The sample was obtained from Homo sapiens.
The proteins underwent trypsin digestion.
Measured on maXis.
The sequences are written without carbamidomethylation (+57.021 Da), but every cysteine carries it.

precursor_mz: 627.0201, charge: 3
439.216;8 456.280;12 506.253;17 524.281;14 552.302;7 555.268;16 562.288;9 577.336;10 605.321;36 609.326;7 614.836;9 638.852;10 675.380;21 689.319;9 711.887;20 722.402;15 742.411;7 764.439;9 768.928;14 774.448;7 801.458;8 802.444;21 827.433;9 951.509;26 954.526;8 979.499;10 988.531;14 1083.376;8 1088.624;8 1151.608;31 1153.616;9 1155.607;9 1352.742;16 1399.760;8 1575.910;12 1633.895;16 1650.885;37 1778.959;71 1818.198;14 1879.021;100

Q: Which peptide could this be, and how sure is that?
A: RWYVPVKDLLGIYEK, probability 0.99

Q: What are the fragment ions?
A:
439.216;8[y3] 456.280;12[?] 506.253;17[b3] 524.281;14[?] 552.302;7[y4] 555.268;16[?] 562.288;9[?] 577.336;10[?] 605.321;36[b4] 609.326;7[y5] 614.836;9[?] 638.852;10[?] 675.380;21[?] 689.319;9[?] 711.887;20[?] 722.402;15[y6] 742.411;7[?] 764.439;9[?] 768.928;14[y13^2] 774.448;7[?] 801.458;8[?] 802.444;21[b13^2] 827.433;9[?] 951.509;26[?] 954.526;8[?] 979.499;10[?] 988.531;14[?] 1083.376;8[?] 1088.624;8[?] 1151.608;31[?] 1153.616;9[?] 1155.607;9[?] 1352.742;16[?] 1399.760;8[?] 1575.910;12[?] 1633.895;16[?] 1650.885;37[?] 1778.959;71[?] 1818.198;14[?] 1879.021;100[?]

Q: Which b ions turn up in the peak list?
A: b3, b4 and b13.